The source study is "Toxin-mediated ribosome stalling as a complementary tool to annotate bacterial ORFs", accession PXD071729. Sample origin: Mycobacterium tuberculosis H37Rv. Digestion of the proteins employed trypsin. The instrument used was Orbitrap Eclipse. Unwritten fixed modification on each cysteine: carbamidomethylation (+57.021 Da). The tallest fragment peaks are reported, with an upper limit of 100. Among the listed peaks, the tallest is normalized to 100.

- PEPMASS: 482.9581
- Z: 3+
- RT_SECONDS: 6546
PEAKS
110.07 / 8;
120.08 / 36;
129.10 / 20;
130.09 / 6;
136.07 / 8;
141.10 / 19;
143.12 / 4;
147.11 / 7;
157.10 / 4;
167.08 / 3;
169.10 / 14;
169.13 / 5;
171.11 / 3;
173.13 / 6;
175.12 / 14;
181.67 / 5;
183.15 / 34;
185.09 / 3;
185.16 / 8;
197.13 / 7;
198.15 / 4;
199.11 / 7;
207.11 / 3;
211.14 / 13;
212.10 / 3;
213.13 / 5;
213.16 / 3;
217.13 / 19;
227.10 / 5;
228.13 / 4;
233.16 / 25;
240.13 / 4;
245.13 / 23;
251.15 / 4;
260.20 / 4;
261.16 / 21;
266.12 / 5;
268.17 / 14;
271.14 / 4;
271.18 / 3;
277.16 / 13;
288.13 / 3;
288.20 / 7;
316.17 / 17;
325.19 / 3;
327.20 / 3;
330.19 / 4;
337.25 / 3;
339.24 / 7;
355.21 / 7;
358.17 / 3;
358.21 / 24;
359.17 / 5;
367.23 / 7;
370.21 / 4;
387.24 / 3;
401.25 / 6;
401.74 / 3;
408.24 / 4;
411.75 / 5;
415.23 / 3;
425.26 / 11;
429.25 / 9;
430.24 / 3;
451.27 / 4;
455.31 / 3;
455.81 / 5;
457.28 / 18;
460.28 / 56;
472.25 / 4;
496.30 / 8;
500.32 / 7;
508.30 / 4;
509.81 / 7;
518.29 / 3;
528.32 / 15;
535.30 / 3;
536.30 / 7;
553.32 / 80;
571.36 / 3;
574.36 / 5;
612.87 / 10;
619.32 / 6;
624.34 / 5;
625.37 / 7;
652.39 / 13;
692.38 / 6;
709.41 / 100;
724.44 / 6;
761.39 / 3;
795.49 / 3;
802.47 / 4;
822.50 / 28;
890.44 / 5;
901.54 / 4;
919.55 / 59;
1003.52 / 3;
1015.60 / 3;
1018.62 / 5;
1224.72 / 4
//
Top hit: APFLVPLGVGAHLR
Probability: 99%
Not ruled out: none close
Mods: none | Formula: C69H111N19O15 | Monoisotopic mass: 1445.8507 Da | Share of listed intensity explained: 80% | Cleavages seen: 12 of 13 | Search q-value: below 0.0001 | From protein: Uncharacterized protein Rv0906 (Rv0906, P9WKP3) | Residues: 185-198
Peak labels:
- 709.41: y7
- 553.32: y5
- 919.55: y9
- 460.28: y9++
- 120.08: imm(F)
- 183.15: int. PL-CO
- 822.50: y8
- 233.16: int. FL-CO
- 358.21: int. PFL
- 245.13: int. PF
- 261.16: int. FL
- 129.10: int. GV-CO
- 217.13: int. PF-CO
- 141.10: a2
- 457.28: int. PFLV
- 316.17: b3
- 528.32: b5
- 175.12: y1
- 169.10: b2
- 268.17: int. PLG
- 211.14: int. PL
- 277.16: y5++
- 652.39: y6
- 425.26: y3
- 429.25: b4
- 185.16: int. LV-CO
- 110.07: imm(H)
- 496.30: y4
- 355.21: y7++
- 536.30: y5-NH3
- 367.23: int. VPLG
- 197.13: int. VP
- 500.32: a5
- 509.81: y10++
- 288.20: y2
- 625.37: b6
- 401.25: a4
- 692.38: y7-NH3
- 169.13: int. VP-CO
- 213.13: y3++
- 266.12: int. GAH
- 411.75: y8++
- 1018.62: y10
- 228.13: int. VGA
- 157.10: int. GV
- 251.15: int. HL
- 408.24: y3-NH3
- 143.12: int. LG-CO
- 213.16: int. LV
- 271.18: y2-NH3
- 327.20: int. LGVG
- 171.11: int. LG